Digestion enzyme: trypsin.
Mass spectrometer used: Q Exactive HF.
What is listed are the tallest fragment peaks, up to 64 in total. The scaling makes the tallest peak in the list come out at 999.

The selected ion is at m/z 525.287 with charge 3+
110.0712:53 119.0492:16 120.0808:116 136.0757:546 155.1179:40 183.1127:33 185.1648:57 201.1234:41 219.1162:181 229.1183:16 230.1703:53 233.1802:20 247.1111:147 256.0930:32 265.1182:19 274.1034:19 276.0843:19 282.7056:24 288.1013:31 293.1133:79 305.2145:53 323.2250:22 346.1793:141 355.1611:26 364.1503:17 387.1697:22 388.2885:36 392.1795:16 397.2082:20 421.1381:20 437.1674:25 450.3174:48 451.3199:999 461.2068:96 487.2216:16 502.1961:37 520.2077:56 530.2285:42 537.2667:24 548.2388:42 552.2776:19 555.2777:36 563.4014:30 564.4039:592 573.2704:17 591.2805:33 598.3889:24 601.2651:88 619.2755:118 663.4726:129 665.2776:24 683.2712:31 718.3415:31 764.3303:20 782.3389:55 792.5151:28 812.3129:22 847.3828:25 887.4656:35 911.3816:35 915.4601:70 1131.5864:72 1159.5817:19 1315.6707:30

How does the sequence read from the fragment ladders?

Converting the precursor at m/z 525.287 (3+) to neutral mass gives 1572.839 Da.

The y ladder begins at 19.018 (water plus a proton) and is read from the C-terminus:
y1 451.3199: +432.3021 = K(+304.21)
y2 564.4039: +113.0840 = L/I
y3 663.4726: +99.0687 = V
y4 792.5151: +129.0425 = E
The last y ion falls 781.33 short of MH+, which corresponds to a gap of unknown composition

b series from the N-terminal end, starting value H+ (1.007):
b2 247.1111: +246.1038 = tentatively M(+15.99) + V, order unknown
b3 346.1793: +99.0682 = V
b4 461.2068: +115.0275 = D
b5 548.2388: +87.0320 = S
b6 619.2755: +71.0367 = A
b7 782.3389: +163.0634 = Y
b8 911.3816: +129.0427 = E
Delta mass, final b ion to full peptide (MH+ minus water): 644.45 = a gap of unknown composition

The steps fix (246.1038 Da)VDSAYEVLK[+304.2071], where a mass stands for residues that they leave open. I and L are not distinguished.

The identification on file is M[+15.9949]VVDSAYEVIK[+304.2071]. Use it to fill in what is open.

- M[+15.9949]V: calculated 246.104, observed 246.1038
Calculated mass 1572.839 Da; observed 1572.839 Da.

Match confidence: very strong
Matched peaks:
| m/z | ion |
|---|---|
| 136.0757 | imm. Y |
| 183.1127 | b2-64 |
| 201.1234 | int EV-28 |
| 219.1162 | a2 |
| 229.1183 | int EV |
| 247.1111 | b2 |
| 256.0930 | int DSA-18 |
| 265.1182 | int YE-28 |
| 274.1034 | int DSA |
| 282.7056 | y2^2 |
| 293.1133 | int YE |
| 305.2145 | intact tag |
| 346.1793 | b3 |
| 364.1503 | int AYE |
| 392.1795 | int YEV |
| 397.2082 | b4-64 |
| 437.1674 | int DSAY |
| 451.3199 | y1 |
| 461.2068 | b4 |
| 530.2285 | b5-18 |
| 548.2388 | b5 |
| 555.2777 | b6-64 |
| 564.4039 | y2 |
| 591.2805 | a6 |
| 601.2651 | b6-18 |
| 619.2755 | b6 |
| 663.4726 | y3 |
| 718.3415 | b7-64 |
| 764.3303 | b7-18 |
| 782.3389 | b7 |
| 792.5151 | y4 |
| 847.3828 | b8-64 |
| 911.3816 | b8 |